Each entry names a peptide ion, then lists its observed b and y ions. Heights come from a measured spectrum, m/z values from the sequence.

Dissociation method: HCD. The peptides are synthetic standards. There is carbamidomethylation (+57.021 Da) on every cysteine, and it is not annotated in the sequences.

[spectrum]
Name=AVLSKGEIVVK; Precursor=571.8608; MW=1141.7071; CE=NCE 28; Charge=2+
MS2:
(147.113 350) = y(1)
(171.113 539) = b(2)
(246.181 300) = y(2)
(284.197 190) = b(3)
(345.250 70) = y(3)
(371.229 120) = b(4)
(386.750 110) = y(7)^2
(430.266 180) = y(8)^2
(458.334 80) = y(4)
(486.808 999) = y(9)^2
(499.324 40) = b(5)
(536.342 190) = y(10)^2
(587.376 50) = y(5)
(644.398 539) = y(6)
(685.388 110) = b(7)
(772.493 310) = y(7)
(798.472 240) = b(8)
(859.525 869) = y(8)
(897.540 390) = b(9)
(972.609 689) = y(9)
(996.609 150) = b(10)

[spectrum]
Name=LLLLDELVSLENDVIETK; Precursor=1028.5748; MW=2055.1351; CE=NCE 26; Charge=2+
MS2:
(147.113 62) = y(1)
(227.175 312) = b(2)
(248.160 125) = y(2)
(340.259 312) = b(3)
(377.203 156) = y(3)
(453.344 94) = b(4)
(490.287 187) = y(4)
(568.370 125) = b(5)
(589.356 62) = y(5)
(697.413 375) = b(6)
(704.383 62) = y(6)
(810.497 187) = b(7)
(818.425 125) = y(7)
(909.566 156) = b(8)
(947.468 281) = y(8)
(1060.552 250) = y(9)
(1147.584 999) = y(10)
(1246.652 500) = y(11)
(1359.737 187) = y(12)
(1488.779 125) = y(13)
(1603.806 219) = y(14)
(1716.890 62) = y(15)

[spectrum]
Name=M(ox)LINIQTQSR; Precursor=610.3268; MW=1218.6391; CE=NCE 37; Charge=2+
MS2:
(175.119 90) = y(1)
(261.127 340) = b(2)
(262.151 40) = y(2)
(374.211 340) = b(3)
(390.210 60) = y(3)
(488.254 30) = b(4)
(491.257 180) = y(4)
(619.316 350) = y(5)
(732.400 250) = y(6)
(846.443 999) = y(7)
(959.527 609) = y(8)
(1072.611 80) = y(9)

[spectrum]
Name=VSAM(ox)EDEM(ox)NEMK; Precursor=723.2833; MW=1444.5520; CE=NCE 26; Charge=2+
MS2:
(147.113 204) = y(1)
(187.108 204) = b(2)
(258.145 204) = b(3)
(278.153 159) = y(2)
(405.180 227) = b(4)
(407.196 45) = y(3)
(521.239 68) = y(4)
(534.223 91) = b(5)
(594.714 772) = y(9)^2
(630.233 999) = y(10)^2
(649.250 91) = b(6)
(668.274 227) = y(5)
(673.749 613) = y(11)^2
(778.292 45) = b(7)
(797.317 204) = y(6)
(912.344 545) = y(7)
(1039.371 68) = b(9)
(1041.386 908) = y(8)
(1168.413 68) = b(10)
(1188.422 431) = y(9)
(1259.459 340) = y(10)
(1299.454 45) = b(11)
(1346.491 204) = y(11)

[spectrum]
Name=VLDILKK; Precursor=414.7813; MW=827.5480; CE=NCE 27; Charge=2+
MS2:
(147.113 50) = y(1)
(213.160 220) = b(2)
(275.208 100) = y(2)
(328.187 80) = b(3)
(365.247 110) = y(6)^2
(388.292 90) = y(3)
(441.271 30) = b(4)
(501.376 120) = y(4)
(616.403 999) = y(5)
(729.487 460) = y(6)